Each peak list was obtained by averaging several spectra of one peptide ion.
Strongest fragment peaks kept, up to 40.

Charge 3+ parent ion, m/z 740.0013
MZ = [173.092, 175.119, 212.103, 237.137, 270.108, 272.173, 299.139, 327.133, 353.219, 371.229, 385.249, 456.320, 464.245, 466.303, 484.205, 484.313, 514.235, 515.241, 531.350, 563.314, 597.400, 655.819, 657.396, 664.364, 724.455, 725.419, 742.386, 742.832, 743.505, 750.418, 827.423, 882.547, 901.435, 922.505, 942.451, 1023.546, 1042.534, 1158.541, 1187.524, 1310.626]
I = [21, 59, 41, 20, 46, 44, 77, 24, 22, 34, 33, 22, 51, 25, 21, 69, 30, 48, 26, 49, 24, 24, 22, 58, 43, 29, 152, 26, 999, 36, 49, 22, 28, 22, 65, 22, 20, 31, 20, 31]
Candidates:
1. ATGATGDGTQPGDFDYTVSTTR 0.90
Modified residues: none
Molecular formula: C92H140N26O38
Matched intensity: 17%
Order not shown by the fragments: A1-T2, G3-F14, S19-T21
Fragment matches:
173.092  b_2
175.119  y_1
212.103  b_3-H2O
464.245  y_4
563.314  y_5
664.364  y_6
827.423  y_7
942.451  y_8
1187.524  y_10-NH3

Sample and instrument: Species of origin: Escherichia coli. Ion dissociation was performed by HCD.